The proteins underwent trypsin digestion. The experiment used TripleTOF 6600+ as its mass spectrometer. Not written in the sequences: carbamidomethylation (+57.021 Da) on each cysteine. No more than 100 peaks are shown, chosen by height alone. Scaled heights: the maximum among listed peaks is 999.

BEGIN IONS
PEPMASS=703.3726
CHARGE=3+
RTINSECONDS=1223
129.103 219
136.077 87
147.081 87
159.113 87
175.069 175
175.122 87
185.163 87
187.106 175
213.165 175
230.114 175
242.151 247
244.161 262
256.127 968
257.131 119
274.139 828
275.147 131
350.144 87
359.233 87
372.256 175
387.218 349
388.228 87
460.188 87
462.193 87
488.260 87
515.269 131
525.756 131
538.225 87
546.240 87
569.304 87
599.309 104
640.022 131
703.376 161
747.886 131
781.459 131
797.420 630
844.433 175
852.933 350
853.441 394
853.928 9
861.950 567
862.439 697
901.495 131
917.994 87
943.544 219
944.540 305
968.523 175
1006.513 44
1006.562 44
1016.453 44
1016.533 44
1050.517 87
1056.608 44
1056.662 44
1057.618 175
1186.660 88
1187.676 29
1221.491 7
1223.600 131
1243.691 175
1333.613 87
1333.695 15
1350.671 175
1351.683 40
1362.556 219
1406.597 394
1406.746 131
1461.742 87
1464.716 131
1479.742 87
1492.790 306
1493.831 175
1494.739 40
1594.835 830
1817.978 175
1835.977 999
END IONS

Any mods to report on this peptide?
No modification to report.

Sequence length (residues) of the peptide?
The peptide is 19 residues long.

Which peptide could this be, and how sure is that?
SSVLQTSYGEIYASHIKPK
Probability: 99%

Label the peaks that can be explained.
* 129.10 = y1-H2O
* 136.08 = Imm-Y
* 175.07 = b2
* 244.16 = y2
* 256.13 = b3-H2O
* 257.13 = b3-H2O M+1
* 274.14 = b3
* 372.26 = y3
* 387.22 = b4
* 515.27 = b5
* 599.31 = b6-NH3
* 797.42 = y14++
* 852.93 = y15-NH3++
* 853.44 = y15-NH3++ M+1
* 917.99 = y16++
* 943.54 = y8
* 1056.61 = y9
* 1492.79 = y13
* 1817.98 = y16-NH3

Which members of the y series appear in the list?
y2, y3, y8, y9, y13, y14 and y16.

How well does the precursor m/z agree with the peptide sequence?
Error in ppm: +0.5 (calculated m/z 703.3723).

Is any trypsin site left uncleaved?
Missed sites: 0.

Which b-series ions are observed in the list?
b2, b3, b4 and b5.